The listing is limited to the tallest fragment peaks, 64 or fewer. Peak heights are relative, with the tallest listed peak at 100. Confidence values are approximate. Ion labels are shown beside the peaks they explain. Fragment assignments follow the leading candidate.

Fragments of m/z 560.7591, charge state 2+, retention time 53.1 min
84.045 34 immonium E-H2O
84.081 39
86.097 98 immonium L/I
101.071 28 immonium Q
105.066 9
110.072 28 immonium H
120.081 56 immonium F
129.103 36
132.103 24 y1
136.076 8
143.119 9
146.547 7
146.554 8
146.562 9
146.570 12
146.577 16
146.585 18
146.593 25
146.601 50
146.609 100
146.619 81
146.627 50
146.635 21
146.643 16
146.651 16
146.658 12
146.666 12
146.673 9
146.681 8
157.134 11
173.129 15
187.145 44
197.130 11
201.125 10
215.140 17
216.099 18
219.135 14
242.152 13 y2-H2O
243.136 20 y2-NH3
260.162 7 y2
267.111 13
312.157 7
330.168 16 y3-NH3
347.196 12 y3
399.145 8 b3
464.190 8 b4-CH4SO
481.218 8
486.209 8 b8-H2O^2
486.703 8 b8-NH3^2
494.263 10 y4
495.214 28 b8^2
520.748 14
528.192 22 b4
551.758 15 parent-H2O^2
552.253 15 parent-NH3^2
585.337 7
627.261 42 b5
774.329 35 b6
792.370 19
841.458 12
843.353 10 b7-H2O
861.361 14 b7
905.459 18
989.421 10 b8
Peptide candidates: {"NM[Oxidation]HEVFSQL": "99%"}
Mods: oxidation on M2
Formula: C48H73N13O16S
Precursor mass error: +1.6 ppm
Share of listed intensity explained: 41%
Bonds covered: 6 of 8
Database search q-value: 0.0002
Observed mass: 1119.504 Da
Stretches of unproven order: N1-H3

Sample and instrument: The sample derives from Homo sapiens. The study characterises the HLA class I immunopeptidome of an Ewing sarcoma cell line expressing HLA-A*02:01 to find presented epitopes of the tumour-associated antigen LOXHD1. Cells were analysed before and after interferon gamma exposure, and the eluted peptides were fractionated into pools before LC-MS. Sample details: run type: fraction series; strain: SK-N-MC expressing HLA-A*02:01; material: cells; health: Ewing sarcoma; treatment: interferon gamma; dose: 100 IU/mL; time: 24 h; extract: HLA class I peptides (bb7.2 immunoprecipitation); fraction: 3. A protease was not used on the sample before the peptides were measured. Acquisition details: instrument Orbitrap Fusion, fragmentation HCD.